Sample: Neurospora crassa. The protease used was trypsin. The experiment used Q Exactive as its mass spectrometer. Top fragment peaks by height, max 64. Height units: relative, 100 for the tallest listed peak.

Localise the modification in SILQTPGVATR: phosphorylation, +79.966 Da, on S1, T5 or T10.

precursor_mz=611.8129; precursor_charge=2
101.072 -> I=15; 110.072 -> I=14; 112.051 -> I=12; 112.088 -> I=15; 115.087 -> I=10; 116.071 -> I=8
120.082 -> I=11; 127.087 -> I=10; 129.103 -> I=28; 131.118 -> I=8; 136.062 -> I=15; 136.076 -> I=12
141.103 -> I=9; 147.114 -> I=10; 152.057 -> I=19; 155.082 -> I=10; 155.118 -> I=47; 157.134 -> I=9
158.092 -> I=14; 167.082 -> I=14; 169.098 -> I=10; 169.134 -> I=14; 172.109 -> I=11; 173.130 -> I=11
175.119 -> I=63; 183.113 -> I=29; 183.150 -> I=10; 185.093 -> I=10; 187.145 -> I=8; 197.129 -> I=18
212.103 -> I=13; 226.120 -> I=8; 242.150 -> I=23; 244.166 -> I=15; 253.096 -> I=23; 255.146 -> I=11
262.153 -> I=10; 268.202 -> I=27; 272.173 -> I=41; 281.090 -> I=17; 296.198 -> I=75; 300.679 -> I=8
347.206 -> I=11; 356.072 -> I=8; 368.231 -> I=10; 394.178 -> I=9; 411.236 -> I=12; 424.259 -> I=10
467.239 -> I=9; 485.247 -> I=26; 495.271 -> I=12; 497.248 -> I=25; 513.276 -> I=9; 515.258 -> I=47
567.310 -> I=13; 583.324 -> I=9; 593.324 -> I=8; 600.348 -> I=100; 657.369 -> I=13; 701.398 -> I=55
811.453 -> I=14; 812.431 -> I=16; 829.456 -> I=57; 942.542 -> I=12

The modification is on S1: S(ph)ILQTPGVATR. S1, not T5, is consistent with b2 at 281.090, y7 at 701.398 and y8 at 829.456. It is S1, and not T10, that fits y6 at 600.348, y7 at 701.398 and y8 at 829.456.

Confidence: 99%
Marked peaks: [(600.348, "y6"), (296.198, "b3-H3PO4"), (175.119, "y1"), (829.456, "y8"), (701.398, "y7"), (183.113, "b2-H3PO4"), (242.150, "int LQ"), (253.096, "a2"), (281.090, "b2"), (812.431, "y8-NH3"), (101.072, "imm. Q"), (112.088, "imm. R-NH3"), (811.453, "y8-H2O"), (158.092, "y1-NH3"), (942.542, "y9"), (347.206, "y3"), (424.259, "b4-H3PO4"), (127.087, "int PG-CO"), (155.082, "int PG"), (394.178, "b3"), (583.324, "y6-NH3"), (300.679, "y6++")]